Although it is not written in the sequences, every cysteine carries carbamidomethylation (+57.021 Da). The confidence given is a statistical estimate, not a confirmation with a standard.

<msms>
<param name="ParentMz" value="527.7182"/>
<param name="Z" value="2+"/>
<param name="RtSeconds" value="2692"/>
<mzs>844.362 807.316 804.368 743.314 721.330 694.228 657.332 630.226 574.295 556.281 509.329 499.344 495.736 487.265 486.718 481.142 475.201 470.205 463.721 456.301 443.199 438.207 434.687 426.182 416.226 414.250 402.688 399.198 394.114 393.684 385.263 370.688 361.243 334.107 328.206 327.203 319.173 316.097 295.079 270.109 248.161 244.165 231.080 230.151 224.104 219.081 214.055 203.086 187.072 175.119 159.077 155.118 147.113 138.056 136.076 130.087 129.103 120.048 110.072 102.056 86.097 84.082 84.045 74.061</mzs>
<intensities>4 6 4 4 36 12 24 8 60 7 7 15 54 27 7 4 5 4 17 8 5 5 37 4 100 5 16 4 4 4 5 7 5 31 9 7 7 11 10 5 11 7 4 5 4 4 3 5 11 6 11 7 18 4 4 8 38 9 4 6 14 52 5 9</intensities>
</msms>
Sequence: DAM[Oxidation]M[Oxidation]SAPGSR
Reliability: high
PTMs: oxidation on M3 and oxidation on M4 | Theoretical neutral mass: 1053.4219 Da | Error: -0.1 ppm | Precursor neutral mass: 1053.422 Da | Residues the ladder does not order: G8-S9
Fragment ions:
ion	m/z
a2	159.077
y1	175.119
b2	187.072
AM[Oxidation] internal	219.081
b3-CH4SO	270.109
M[Oxidation]M[Oxidation] internal	295.079
b3-H2O	316.097
y3	319.173
b3	334.107
y4-NH3	399.198
y8-CH4SO(2+)	402.688
y4	416.226
y8(2+)	434.687
y9-CH4SO(2+)	438.207
y9(2+)	470.205
b4	481.142
y5	487.265
y6-H2O	556.281
y6	574.295
y7-CH4SO	657.332
y7	721.330
y8-CH4SO	804.368

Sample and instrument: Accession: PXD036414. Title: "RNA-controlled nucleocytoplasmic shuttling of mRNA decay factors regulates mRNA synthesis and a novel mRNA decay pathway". Species sampled: Saccharomyces cerevisiae. Recorded for this sample: treatment: anti-FLAG pull-down (bait Xrn1-FLAG); extract: SDS-PAGE in-gel tryptic digest. The sample was digested using trypsin. MS/MS on Q Exactive, fragmentation by HCD.